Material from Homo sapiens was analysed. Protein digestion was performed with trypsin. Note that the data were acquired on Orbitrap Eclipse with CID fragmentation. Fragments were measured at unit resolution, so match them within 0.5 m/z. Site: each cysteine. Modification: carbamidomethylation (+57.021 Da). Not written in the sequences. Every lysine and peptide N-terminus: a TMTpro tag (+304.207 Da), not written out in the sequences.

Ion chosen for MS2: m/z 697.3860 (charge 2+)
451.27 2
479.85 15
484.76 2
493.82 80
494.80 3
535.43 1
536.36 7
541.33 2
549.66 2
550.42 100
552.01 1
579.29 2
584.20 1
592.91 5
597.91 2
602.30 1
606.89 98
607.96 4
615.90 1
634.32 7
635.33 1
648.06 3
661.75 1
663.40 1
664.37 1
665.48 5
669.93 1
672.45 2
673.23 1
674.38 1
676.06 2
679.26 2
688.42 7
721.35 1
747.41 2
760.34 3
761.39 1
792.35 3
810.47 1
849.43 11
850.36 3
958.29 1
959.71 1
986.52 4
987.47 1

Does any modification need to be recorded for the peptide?
No, there is none to report.

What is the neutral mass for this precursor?
By the relation M = (m/z − 1.00728) × 2, M is 1392.757 Da.

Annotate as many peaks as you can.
[(760.34, "y(7)"), (634.32, "b(3)"), (792.35, "b(5)"), (849.43, "b(6)"), (986.52, "b(7)"), (493.82, "b(7)^2"), (550.42, "b(8)^2"), (606.89, "b(9)^2"), (479.85, "y(9)-H2O^2"), (688.42, "prec-H2O^2"), (635.33, "b(3) M+1"), (761.39, "y(7) M+1"), (850.36, "b(6) M+1"), (987.47, "b(7) M+1")]

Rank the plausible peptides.
ITDSAGHILY (99%)

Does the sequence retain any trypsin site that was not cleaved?
No.